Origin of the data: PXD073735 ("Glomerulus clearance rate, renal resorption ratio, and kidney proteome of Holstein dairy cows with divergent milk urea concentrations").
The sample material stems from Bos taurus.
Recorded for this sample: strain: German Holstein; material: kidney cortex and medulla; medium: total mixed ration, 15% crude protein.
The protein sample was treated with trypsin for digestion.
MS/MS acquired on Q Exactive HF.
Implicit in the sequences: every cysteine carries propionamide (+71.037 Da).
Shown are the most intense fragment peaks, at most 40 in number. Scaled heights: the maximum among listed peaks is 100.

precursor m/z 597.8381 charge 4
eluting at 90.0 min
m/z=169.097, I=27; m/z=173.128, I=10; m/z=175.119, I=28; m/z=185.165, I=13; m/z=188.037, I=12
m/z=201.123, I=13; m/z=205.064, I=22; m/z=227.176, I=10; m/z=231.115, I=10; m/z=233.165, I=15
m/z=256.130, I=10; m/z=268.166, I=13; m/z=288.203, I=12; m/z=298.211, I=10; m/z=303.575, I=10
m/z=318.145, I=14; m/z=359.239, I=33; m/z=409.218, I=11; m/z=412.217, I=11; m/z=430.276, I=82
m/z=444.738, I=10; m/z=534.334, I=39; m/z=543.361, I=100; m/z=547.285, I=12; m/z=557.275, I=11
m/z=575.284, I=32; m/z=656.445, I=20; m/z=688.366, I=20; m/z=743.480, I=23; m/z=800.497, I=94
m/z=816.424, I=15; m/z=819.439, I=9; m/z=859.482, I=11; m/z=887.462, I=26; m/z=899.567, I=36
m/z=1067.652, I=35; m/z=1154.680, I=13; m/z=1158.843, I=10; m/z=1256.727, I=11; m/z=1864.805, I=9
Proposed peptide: GM(+15.99)LTGVIAGAVFTSPAVGSILAAIR, probability 99%
Calculated monoisotopic mass: 2387.3247 Da
Source protein: Triokinase/FMN cyclase (TKFC, Q58DK4)
Location: 70-94
Taxon: Bos taurus
Precursor neutral mass: 2387.323 Da
Order taken from the database: G1-M2, T4-V6, A8-G9, V11-T13, P15-A16
Interpreted peaks:
y1 +R 175.119
y2 +I 288.203
y3 +A 359.239
y4 +A 430.276
y5 +L 543.361
y6 +I 656.445
y7 +S 743.480
y8 +G 800.497
y9 +V 899.567
y11 +PA 1067.652
y11++ 534.334
y12 +S 1154.680
b2 +GM(+15.99) 205.064
b3 +L 318.145
b6 +TGV 575.284
b7 +I 688.366
b9 +AG 816.424
b10 +A 887.462
b5-CH4SO 412.217
b6-H2O 557.275
internal-PA 169.097
internal-SI-CO 173.128
internal-SI 201.123
internal-IL 227.176
internal-SPA 256.130
internal-PAV 268.166
internal-ILA 298.211